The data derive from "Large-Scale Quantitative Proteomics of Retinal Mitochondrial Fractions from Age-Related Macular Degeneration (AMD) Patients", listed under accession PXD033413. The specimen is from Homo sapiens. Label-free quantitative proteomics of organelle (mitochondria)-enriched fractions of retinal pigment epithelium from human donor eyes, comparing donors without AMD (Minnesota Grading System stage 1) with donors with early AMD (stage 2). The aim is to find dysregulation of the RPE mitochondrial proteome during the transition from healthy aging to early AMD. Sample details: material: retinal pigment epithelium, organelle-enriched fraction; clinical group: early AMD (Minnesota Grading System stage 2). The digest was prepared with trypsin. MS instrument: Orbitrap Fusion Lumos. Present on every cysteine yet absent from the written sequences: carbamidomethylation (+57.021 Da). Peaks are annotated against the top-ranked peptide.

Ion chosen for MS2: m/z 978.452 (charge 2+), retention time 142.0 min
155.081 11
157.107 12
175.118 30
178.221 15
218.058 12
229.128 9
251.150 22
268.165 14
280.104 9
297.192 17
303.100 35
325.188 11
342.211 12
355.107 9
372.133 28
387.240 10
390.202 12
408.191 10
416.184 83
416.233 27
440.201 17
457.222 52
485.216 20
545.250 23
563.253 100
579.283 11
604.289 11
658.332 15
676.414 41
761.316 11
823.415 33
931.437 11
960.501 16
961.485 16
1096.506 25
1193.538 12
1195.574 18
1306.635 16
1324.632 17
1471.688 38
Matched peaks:
m/z 457.222: a5+
m/z 1471.688: y12+
m/z 823.415: y6+
m/z 372.133: b4+
m/z 416.233: y3+
m/z 1096.506: y9+
m/z 545.250: int. PFYH
m/z 485.216: b5+
m/z 1195.574: y10+
m/z 1324.632: y11+
m/z 658.332: int. PFYHL
m/z 268.165: int. PGL
m/z 218.058: b2+
m/z 390.202: int. LFE
m/z 761.316: b7+
m/z 579.283: y4+
m/z 325.188: int. GPGL
m/z 408.191: int. PFY
Suggested sequence: CGPGLFEVGSEPFYHLF
Certainty: very strong, 99%
Lower-ranked matches: -
Matched intensity: 42%
Backbone bonds with an ion: 9 of 16
Source protein: Retinoid isomerohydrolase (RPE65, Q16518)
Species: Homo sapiens
Precursor neutral mass: 1954.889 Da
Cleavage: one end was not made by the enzyme